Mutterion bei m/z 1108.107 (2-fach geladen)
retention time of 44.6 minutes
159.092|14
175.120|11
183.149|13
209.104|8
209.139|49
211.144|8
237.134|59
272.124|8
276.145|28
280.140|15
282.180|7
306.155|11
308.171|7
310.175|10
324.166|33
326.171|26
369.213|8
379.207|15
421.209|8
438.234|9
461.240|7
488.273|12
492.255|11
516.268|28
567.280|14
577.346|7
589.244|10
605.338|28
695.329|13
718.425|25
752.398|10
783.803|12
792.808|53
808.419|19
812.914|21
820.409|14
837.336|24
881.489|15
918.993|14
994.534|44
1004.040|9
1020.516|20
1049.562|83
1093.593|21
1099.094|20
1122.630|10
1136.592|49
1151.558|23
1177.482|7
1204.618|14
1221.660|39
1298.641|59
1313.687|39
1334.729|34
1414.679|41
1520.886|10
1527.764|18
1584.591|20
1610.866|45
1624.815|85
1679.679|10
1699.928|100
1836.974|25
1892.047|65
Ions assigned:
mz,ion
310.175,y2 +YK
438.234,y3 +Q
567.280,y4 +E
695.329,y5 +Q
808.419,y6 +L
994.534,y8 +SV
1093.593,y9 +V
1221.660,y10 +Q
1334.729,y11 +I
1610.866,y13 +LY
1892.047,y16 +PAI
237.134,b2 +HV
324.166,b3 +S
492.255,b5 +PA
605.338,b6 +I
718.425,b7 +L
881.489,b8 +Y
1122.630,b10 +IQ
1520.886,b14
421.209,y3-17
1204.618,y10-17
306.155,b3-18
209.139,a2
577.346,a6
1099.094,p-18^2+
282.180,PAI internal
369.213,SPAI internal
Likeliest peptide: HVSPAILYIQVSVLQEQYK
Probability: 0.99
Other contenders: none found
PTMs: none | Elemental formula: C103H163N25O29 | Monoisotopic mass: 2214.2049 Da | Intensity explained: 40% | Bonds covered: 14 of 18 | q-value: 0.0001 | Stretches of unproven order: H1-V2, P4-A5, S12-V13, Y18-K19

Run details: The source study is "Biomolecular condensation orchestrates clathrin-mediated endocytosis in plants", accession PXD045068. Sampled organism(s): Arabidopsis thaliana. Experimental condition: strain: PSB-D; material: cell suspension culture. The protease here was trypsin. MS used: Q Exactive.